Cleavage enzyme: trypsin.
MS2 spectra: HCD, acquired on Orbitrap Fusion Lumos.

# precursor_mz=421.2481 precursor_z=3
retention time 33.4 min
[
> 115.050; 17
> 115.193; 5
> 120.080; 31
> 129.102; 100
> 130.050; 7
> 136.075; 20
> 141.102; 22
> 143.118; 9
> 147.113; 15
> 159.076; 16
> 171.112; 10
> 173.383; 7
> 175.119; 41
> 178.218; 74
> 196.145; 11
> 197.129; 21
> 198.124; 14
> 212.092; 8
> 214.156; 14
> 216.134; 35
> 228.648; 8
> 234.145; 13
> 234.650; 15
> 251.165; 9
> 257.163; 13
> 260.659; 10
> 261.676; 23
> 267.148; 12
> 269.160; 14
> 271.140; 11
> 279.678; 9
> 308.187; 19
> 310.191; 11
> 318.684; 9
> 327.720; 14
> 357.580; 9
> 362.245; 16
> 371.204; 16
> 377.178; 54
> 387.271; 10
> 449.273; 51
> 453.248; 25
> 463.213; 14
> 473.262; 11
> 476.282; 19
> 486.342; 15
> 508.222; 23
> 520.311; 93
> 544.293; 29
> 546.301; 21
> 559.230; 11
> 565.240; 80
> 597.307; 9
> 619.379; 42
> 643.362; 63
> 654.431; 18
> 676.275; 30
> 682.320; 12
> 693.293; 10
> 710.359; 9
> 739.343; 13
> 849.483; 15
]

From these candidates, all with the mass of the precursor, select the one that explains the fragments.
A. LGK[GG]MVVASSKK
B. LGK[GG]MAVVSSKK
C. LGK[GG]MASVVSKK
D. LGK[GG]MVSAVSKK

A - LGK[GG]MVVASSKK. Matched b and y ion counts: 11 for A, 6 for B, 5 for C and 8 for D.

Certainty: firm
Peak labels: y1-H2O (129.102), y5 (520.311), b5 (643.362), y4 (449.273), y6 (619.379), y4-H2O²⁺ (216.134), b4 (544.293), y3 (362.245), y8 (849.483), y1 (147.113), b3-H2O²⁺ (198.124), y6²⁺ (310.191), b2 (171.112), y5²⁺ (260.659), a2 (143.118)